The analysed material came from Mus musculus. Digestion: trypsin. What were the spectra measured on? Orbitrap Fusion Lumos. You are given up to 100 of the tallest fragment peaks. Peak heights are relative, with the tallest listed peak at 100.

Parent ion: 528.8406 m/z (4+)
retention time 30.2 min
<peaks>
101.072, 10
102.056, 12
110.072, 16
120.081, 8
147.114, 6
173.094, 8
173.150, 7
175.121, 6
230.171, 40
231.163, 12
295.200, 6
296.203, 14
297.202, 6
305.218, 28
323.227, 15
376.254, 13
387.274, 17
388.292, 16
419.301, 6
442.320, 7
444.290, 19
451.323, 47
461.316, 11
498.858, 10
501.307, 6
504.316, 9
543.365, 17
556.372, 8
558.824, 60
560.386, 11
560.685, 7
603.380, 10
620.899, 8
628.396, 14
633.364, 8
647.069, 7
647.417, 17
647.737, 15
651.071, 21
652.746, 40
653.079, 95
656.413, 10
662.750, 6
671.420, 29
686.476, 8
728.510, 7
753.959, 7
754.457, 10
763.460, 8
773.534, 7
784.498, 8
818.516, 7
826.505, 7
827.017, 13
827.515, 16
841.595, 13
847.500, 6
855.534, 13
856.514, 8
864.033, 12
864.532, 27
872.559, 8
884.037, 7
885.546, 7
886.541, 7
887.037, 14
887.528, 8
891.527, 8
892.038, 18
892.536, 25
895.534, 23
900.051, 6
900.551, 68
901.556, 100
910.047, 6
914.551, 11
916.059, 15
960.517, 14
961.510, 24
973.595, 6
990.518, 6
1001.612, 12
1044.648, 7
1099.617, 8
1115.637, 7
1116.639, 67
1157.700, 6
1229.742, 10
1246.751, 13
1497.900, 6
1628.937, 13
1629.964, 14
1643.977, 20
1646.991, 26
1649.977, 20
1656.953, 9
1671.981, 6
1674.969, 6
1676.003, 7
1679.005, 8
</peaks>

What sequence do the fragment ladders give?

Precursor neutral mass is 2111.333 Da (m/z 528.8406, charge state 4+).

b fragments, read from the N-terminus, starting with one proton (1.007):
b1 461.316: +460.309 = R with the terminal +304.21
b2 560.386: +99.070 = V
b? 872.559: +312.173 = residues left unassigned
b? 1001.612: +129.053 = E
b? 1116.639: +115.027 = D
b? 1229.742: +113.103 = L/I
The last b ion falls 864.59 short of MH+ minus water, which corresponds to possibly K(+304.21) + K(+304.21)

So far the sequence reads (tmtpro)-RV<gap 312.173>EDL<gap 864.59>, with masses in place of the unread parts. Any L could be I.

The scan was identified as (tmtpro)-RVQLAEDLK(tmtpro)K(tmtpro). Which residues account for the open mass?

312.173: QLA, 312.180 by calculation
864.59: K(tmtpro)K(tmtpro), 864.604 by calculation
Peptide mass: 2111.325 Da (calculated).

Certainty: confident, 99%
Ion assignments:
101.072 immonium Q
102.056 immonium E
231.163 b1++
305.218 tag ion
442.320 y2++
451.323 y1
461.316 b1
498.858 y3++
501.307 b6++
543.365 b2-NH3
556.372 y4++
558.824 b7++
560.386 b2
620.899 y5++
647.417 y6-H2O++
656.413 y6++
671.420 b3-NH3
784.498 b4-NH3
855.534 b5-NH3
872.559 b5
1001.612 b6
1099.617 b7-NH3
1116.639 b7
1229.742 b8